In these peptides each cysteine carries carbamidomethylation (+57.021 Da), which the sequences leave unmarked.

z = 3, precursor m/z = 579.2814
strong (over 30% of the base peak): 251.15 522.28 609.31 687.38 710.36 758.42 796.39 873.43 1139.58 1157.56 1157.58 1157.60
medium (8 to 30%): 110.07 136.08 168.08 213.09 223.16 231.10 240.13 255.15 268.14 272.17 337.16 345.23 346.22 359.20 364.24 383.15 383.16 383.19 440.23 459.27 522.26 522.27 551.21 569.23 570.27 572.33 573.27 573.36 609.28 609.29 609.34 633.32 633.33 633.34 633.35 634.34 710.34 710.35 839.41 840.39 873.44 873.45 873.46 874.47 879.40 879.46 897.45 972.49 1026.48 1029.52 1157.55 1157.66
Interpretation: HLLGPDYTETSYSPR
Chance of being right: 99%
Close rivals: -
Modified residues: none
Chemical formula: C77H114N20O26
Precursor mass error: +0.6 ppm
Intensity explained: 26%
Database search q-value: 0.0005
Source protein: ADAM DEC1 (Adamdec1, Q9R0X2)
Protein positions: 96-110
Taxon: Mus musculus
Precursor neutral mass: 1734.822 Da
Peak identities: [(609.31, "y5"), (796.39, "b7"), (251.15, "b2"), (346.22, "b3-H2O"), (136.08, "Imm-Y"), (1026.48, "b9"), (359.20, "y3"), (440.23, "b8-H2O(2+)"), (522.26, "y4"), (897.45, "b8"), (573.27, "p-H2O(3+)"), (364.24, "b3"), (272.17, "y2"), (710.34, "y6"), (255.15, "y2-NH3"), (633.33, "b6"), (110.07, "Imm-H")]

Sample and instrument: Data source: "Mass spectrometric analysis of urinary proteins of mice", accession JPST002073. The sample was obtained from Mus musculus. Recorded for this sample: material: urine. The peptides come from proteins digested with trypsin. Measurements were performed with TripleTOF 5600 as the instrument.